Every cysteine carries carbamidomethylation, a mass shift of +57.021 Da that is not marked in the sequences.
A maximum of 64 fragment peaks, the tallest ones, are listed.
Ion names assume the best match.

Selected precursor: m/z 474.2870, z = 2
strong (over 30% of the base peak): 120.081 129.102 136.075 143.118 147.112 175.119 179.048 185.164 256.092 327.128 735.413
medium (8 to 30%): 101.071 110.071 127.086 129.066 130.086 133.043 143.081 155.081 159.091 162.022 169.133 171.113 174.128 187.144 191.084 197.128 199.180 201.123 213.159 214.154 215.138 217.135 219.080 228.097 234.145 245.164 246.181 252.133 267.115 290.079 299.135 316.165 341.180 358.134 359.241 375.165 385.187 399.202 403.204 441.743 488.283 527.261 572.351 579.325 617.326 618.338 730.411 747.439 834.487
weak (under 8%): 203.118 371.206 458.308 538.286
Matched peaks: 136.075 [Imm-Y] | 175.119 [y1] | 185.164 [a2] | 213.159 [b2] | 359.241 [y3] | 458.308 [y4] | 572.351 [y5] | 735.413 [y6] | 834.487 [y7]
ID: IVYNVALR (confidence 99%)
Mods: none | Formula: C44H74N12O11 | Calculated mass: 946.5600 Da | Backbone bonds with an ion: 6 of 7 | Order not shown by the fragments: A6-L7

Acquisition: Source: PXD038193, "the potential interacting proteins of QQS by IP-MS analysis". The specimen is from Arabidopsis thaliana. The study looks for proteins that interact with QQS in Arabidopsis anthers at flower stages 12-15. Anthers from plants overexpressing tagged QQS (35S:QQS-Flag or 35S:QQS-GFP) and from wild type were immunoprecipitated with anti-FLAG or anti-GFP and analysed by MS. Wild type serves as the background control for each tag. Conditions of this sample: material: anthers; time: flower stage 12-15; genotype: wild type; extract: anti-FLAG immunoprecipitation. Digestion protease: trypsin. Peptides were fragmented with HCD and the spectra were recorded on LTQ.